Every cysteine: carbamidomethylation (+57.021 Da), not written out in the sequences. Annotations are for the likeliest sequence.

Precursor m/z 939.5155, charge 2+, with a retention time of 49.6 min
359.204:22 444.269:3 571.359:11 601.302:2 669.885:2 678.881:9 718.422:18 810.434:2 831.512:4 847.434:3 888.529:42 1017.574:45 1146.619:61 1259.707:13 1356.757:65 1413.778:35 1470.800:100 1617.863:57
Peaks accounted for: 359.204 -> y3 +SPR, 571.359 -> y5 +LV, 718.422 -> y6 +F, 831.512 -> y7 +L, 888.529 -> y8 +G, 1017.574 -> y9 +E, 1146.619 -> y10 +E, 1259.707 -> y11 +L, 1356.757 -> y12 +P, 678.881 -> y12 2+, 1413.778 -> y13 +G, 1470.800 -> y14 +G, 1617.863 -> y15 +F, 669.885 -> y12-H2O 2+
Call: LFFGGPLEEGLFLVSPR
Estimated confidence: near certain, 99%
Lower-ranked matches: none
PTMs: none
Elemental formula: C91H136N20O23
Mass error: +4.1 ppm
Intensity explained: 98%
Backbone bonds with an ion: 12 of 16
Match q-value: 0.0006
Organism: Arabidopsis thaliana
Measured neutral mass: 1877.016 Da
Order taken from the database: L1-F2, L13-V14, S15-R17

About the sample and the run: Origin (species): Arabidopsis thaliana. The protease here was trypsin. Acquisition was done on Q Exactive.